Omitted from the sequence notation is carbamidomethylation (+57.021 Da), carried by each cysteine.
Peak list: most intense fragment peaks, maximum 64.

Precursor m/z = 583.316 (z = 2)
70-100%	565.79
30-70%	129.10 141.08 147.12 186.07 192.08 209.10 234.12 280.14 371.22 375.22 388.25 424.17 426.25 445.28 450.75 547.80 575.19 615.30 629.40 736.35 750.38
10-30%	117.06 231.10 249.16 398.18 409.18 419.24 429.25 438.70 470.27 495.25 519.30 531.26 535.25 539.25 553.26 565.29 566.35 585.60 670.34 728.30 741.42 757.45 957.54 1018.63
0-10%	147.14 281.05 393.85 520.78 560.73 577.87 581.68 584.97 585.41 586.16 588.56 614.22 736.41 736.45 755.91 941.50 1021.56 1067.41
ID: AHAEQAIGQLK 90%
Modifications: none
Bonds covered: 8 of 10
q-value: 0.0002
Protein match: Bile acid-CoA:amino acid N-acyltransferase (BAAT, Q14032)
Residues the ladder does not order: A6-I7, Q9-L10
Fragment annotation:
mz,ion
147.12,y1
209.10,b2
280.14,b3
388.25,y3
409.18,b4
445.28,y4
470.27,y9-H2O^2
547.80,y10^2
629.40,y6
757.45,y7
957.54,y9

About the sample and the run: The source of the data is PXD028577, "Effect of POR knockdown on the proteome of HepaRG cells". The sample was sourced from Homo sapiens. The sample: strain: HepaRG; material: differentiated HepaRG cells. The proteins were cleaved with trypsin. What were the spectra measured on? 6550 iFunnel Q-TOF LC/MS.